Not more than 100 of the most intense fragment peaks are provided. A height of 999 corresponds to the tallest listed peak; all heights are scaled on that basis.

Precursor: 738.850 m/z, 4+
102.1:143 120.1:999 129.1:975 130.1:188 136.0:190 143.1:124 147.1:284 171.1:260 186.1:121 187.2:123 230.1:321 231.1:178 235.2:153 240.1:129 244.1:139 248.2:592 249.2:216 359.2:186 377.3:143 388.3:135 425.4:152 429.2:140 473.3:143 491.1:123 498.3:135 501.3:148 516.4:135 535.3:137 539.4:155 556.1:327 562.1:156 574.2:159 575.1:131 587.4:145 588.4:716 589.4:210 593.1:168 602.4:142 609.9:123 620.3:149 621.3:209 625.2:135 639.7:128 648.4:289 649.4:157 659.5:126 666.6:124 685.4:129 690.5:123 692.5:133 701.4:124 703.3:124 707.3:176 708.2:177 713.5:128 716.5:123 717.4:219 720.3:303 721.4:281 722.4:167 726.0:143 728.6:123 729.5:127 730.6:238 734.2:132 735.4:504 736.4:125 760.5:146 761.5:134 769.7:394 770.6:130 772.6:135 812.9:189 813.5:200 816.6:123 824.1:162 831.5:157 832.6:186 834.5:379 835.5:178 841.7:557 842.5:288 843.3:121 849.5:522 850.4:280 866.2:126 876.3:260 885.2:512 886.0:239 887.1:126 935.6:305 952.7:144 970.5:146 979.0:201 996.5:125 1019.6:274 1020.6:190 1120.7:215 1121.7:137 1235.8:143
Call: TKSC(cam)SGVEFSTSGSSNTDTGKVSGTLETK
Posterior probability: 0.99
Could also be: none found
Modified residues: carbamidomethylation on C4; Calculated monoisotopic mass: 2951.3666 Da; From protein: Non-selective voltage-gated ion channel VDAC2 (Vdac2, Q60930); Residues: 45-73; Observed mass: 2951.371 Da; Order taken from the database: T1-K2, S3-G6, N16-T17, G20-K21, G24-L26
Annotation:
- imm(F), 120.1
- y1-H2O, 129.1
- y2, 248.2
- y17(2+), 841.7
- b8, 849.5
- y18(2+), 885.2
- y7, 735.4
- y15(2+), 769.7
- y8, 834.5
- b2, 230.1
- y19(2+), 935.6
- b7, 720.3
- y6, 648.4
- y1, 147.1
- b8+i, 850.4
- y10, 1019.6
- y11, 1120.7
- b6, 621.3
- y20(2+), 979.0
- y10+i, 1020.6
- y16(2+), 812.9
- y8+i, 835.5
- b14(2+), 708.2
- y6+i, 649.4
- b8(2+), 425.4
- y14(2+), 726.0
- y4-NH3, 473.3
- y12, 1235.8
- y3, 377.3
- y11+i, 1121.7
- b9, 996.5
- y7+i, 736.4

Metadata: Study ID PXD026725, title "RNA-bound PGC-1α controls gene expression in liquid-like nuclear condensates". The sample was taken from Mus musculus. The protein sample was treated with trypsin for digestion. Fragment tolerance: 0.5 m/z.